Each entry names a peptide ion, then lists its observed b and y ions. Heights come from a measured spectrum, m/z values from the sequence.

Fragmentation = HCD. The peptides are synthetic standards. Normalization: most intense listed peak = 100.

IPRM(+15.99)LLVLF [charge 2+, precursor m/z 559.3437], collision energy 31
(166.086, 29) <y1>,
(279.170, 32) <y2>,
(314.186, 14) <b5²⁺>,
(370.728, 14) <b6²⁺>,
(627.365, 25) <b5>,
(740.449, 45) <b6>,
(839.517, 100) <b7>,
(952.601, 17) <b8>

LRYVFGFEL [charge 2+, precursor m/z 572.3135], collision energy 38
(132.102, 52) <y1>,
(261.145, 3) <y2>,
(270.192, 16) <b2>,
(368.711, 1) <b6²⁺>,
(408.213, 1) <y3>,
(433.256, 10) <b3>,
(532.324, 19) <b4>,
(679.393, 17) <b5>,
(736.414, 100) <b6>,
(883.482, 43) <b7>,
(1012.525, 24) <b8>,
(1030.536, 1) <y8>

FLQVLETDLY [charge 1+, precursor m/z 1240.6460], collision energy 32
(182.081, 1) <y1>,
(261.160, 27) <b2>,
(295.165, 3) <y2>,
(389.218, 100) <b3>,
(488.287, 36) <b4>,
(511.240, 1) <y4>,
(601.371, 11) <b5>,
(730.413, 6) <b6>,
(831.461, 2) <b7>,
(946.488, 2) <b8>

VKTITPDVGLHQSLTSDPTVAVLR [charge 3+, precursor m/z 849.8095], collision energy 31
(175.119, 9) <y1>,
(228.171, 40) <b2>,
(288.203, 5) <y2>,
(329.218, 17) <b3>,
(387.271, 4) <y3>,
(442.302, 6) <b4>,
(458.309, 7) <y4>,
(543.350, 7) <b5>,
(557.377, 2) <y5>,
(581.335, 3) <b11²⁺>,
(645.364, 3) <b12²⁺>,
(688.880, 2) <b13²⁺>,
(745.422, 3) <b14²⁺>,
(755.477, 85) <y7>,
(762.412, 16) <y14²⁺>,
(847.465, 11) <y16²⁺>,
(870.504, 9) <y8>,
(896.999, 29) <y17²⁺>,
(954.513, 7) <y18²⁺>,
(957.536, 18) <y9>,
(1003.039, 100) <y19²⁺>,
(1053.563, 47) <y20²⁺>,
(1058.584, 28) <y10>,
(1110.105, 23) <y21²⁺>,
(1160.629, 77) <y22²⁺>,
(1171.668, 9) <y11>,
(1258.700, 28) <y12>,
(1386.759, 16) <y13>,
(1523.818, 11) <y14>,
(1693.923, 4) <y16>

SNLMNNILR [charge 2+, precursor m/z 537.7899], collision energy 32
(175.119, 36) <y1>,
(202.082, 100) <b2>,
(288.203, 34) <y2>,
(315.166, 23) <b3>,
(401.287, 7) <y3>,
(515.330, 11) <y4>,
(629.373, 48) <y5>,
(760.413, 36) <y6>,
(873.497, 10) <y7>

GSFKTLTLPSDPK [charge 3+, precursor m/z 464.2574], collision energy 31
(145.061, 2) <b2>,
(147.113, 8) <y1>,
(244.166, 100) <y2>,
(272.142, 3) <y5²⁺>,
(292.129, 1) <b3>,
(317.682, 1) <b6²⁺>,
(359.193, 4) <y3>,
(368.205, 1) <b7²⁺>,
(420.224, 3) <b4>,
(424.747, 1) <b8²⁺>,
(446.225, 4) <y4>,
(521.272, 5) <b5>,
(543.277, 63) <y5>,
(634.356, 7) <b6>,
(656.361, 4) <y6>,
(735.404, 13) <b7>,
(757.409, 1) <y7>,
(848.488, 2) <b8>,
(971.541, 1) <y9>

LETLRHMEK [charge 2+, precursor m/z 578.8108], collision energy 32
(147.113, 51) <y1>,
(243.134, 59) <b2>,
(276.155, 34) <y2>,
(344.182, 16) <b3>,
(375.716, 19) <b6²⁺>,
(407.196, 24) <y3>,
(441.237, 21) <b7²⁺>,
(457.266, 1) <b4>,
(457.747, 70) <y7²⁺>,
(505.758, 78) <b8²⁺>,
(522.269, 48) <y8²⁺>,
(544.255, 19) <y4>,
(613.367, 39) <b5>,
(700.356, 24) <y5>,
(750.426, 54) <b6>,
(813.440, 21) <y6>,
(881.466, 43) <b7>,
(914.488, 100) <y7>,
(1010.509, 52) <b8>,
(1043.530, 34) <y8>

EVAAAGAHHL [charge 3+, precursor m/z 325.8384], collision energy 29
(132.102, 8) <y1>,
(203.614, 2) <y3²⁺>,
(229.118, 2) <b2>,
(239.132, 8) <y4²⁺>,
(267.643, 44) <y5²⁺>,
(269.161, 84) <y2>,
(300.155, 2) <b3>,
(303.161, 72) <y6²⁺>,
(338.680, 37) <y7²⁺>,
(371.193, 3) <b4>,
(374.198, 9) <y8²⁺>,
(406.220, 33) <y3>,
(477.257, 14) <y4>,
(534.278, 100) <y5>,
(605.315, 95) <y6>,
(676.353, 16) <y7>,
(747.390, 2) <y8>

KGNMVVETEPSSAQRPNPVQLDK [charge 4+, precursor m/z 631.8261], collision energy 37
(147.113, 35) <y1>,
(262.140, 29) <y2>,
(265.641, 6) <b5²⁺>,
(300.167, 9) <b3>,
(375.224, 21) <y3>,
(430.221, 6) <b8²⁺>,
(431.207, 21) <b4>,
(503.282, 16) <y4>,
(512.943, 31) <y14³⁺>,
(530.276, 58) <b5>,
(597.833, 5) <y10²⁺>,
(629.344, 55) <b6>,
(633.352, 15) <y11²⁺>,
(676.868, 39) <y12²⁺>,
(699.404, 11) <y6>,
(720.384, 61) <y13²⁺>,
(758.387, 27) <b7>,
(768.910, 100) <y14²⁺>,
(859.434, 16) <b8>,
(910.499, 7) <y8>,
(988.477, 13) <b9>

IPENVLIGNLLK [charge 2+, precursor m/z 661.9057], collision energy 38
(147.113, 100) <y1>,
(211.144, 38) <b2>,
(260.197, 21) <y2>,
(544.345, 59) <y5>,
(553.298, 37) <b5>,
(605.364, 14) <y11²⁺>,
(657.429, 46) <y6>,
(666.382, 28) <b6>,
(770.513, 78) <y7>,
(869.582, 22) <y8>,
(950.531, 15) <b9>,
(983.625, 36) <y9>,
(1112.667, 32) <y10>

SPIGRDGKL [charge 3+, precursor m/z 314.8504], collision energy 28
(132.102, 21) <y1>,
(185.092, 11) <b2>,
(260.197, 2) <y2>,
(317.218, 6) <y3>,
(323.188, 53) <y6²⁺>,
(379.730, 71) <y7²⁺>,
(428.256, 18) <y8²⁺>,
(432.245, 1) <y4>,
(588.346, 2) <y5>,
(626.326, 1) <b6>,
(645.368, 100) <y6>,
(758.452, 33) <y7>

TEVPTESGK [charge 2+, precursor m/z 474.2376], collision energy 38
(147.113, 30) <y1>,
(204.134, 15) <y2>,
(231.098, 100) <b2>,
(291.166, 29) <y3>,
(309.658, 21) <y6²⁺>,
(420.209, 10) <y4>,
(521.257, 17) <y5>,
(618.309, 67) <y6>,
(717.378, 21) <y7>

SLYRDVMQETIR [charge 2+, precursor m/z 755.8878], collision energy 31
(175.119, 100) <y1>,
(201.123, 26) <b2>,
(288.203, 12) <y2>,
(364.187, 8) <b3>,
(389.251, 59) <y3>,
(497.245, 4) <b8²⁺>,
(518.293, 16) <y4>,
(520.288, 29) <b4>,
(561.766, 12) <b9²⁺>,
(574.298, 13) <y9²⁺>,
(612.290, 9) <b10²⁺>,
(635.315, 48) <b5>,
(646.352, 22) <y5>,
(655.830, 15) <y10²⁺>,
(712.372, 4) <y11²⁺>,
(734.383, 69) <b6>,
(777.392, 50) <y6>,
(865.424, 32) <b7>,
(876.461, 57) <y7>,
(991.488, 72) <y8>,
(993.482, 27) <b8>,
(1122.525, 63) <b9>,
(1223.573, 33) <b10>,
(1336.657, 30) <b11>